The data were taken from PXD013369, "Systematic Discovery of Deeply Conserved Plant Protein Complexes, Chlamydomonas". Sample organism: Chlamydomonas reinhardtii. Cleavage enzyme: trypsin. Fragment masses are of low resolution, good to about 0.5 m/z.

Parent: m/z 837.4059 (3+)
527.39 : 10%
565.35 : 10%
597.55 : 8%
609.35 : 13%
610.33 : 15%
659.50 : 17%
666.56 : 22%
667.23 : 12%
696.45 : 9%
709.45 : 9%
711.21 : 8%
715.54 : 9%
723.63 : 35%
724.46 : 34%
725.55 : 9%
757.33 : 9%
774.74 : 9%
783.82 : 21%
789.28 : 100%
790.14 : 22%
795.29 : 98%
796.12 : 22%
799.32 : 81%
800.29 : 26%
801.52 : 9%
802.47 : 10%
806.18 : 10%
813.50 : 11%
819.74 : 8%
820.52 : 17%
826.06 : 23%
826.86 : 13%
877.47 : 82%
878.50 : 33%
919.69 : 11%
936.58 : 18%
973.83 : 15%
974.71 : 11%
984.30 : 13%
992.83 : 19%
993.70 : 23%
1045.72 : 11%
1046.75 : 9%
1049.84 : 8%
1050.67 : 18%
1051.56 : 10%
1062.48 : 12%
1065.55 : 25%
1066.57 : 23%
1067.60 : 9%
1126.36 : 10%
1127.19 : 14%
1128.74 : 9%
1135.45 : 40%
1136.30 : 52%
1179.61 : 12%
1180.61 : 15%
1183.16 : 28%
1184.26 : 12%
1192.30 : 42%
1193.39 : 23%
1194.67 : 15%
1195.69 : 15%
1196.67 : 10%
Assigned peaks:
565.35 → y4
1065.55 → y9
1179.61 → y10 +N
715.54 → y12 2+ +IH
783.82 → y13 2+ +H
1135.45 → y20 2+
527.39 → b5
1194.67 → b11
666.56 → b12 2+ +H
723.63 → b13 2+ +N
709.45 → b7-H2O
Matches:
  KLGLDLSGC[+57.0215]HIHNPNSSDRFDK (90%)
Formula: C106H168N34O35S
Error: -6.9 ppm
Intensity explained: 15%
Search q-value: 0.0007
Neutral mass: 2509.196 Da
Order not fixed by the main ion series: K1-L2, G3-D5, L6-C9, P14-D18, R19-K22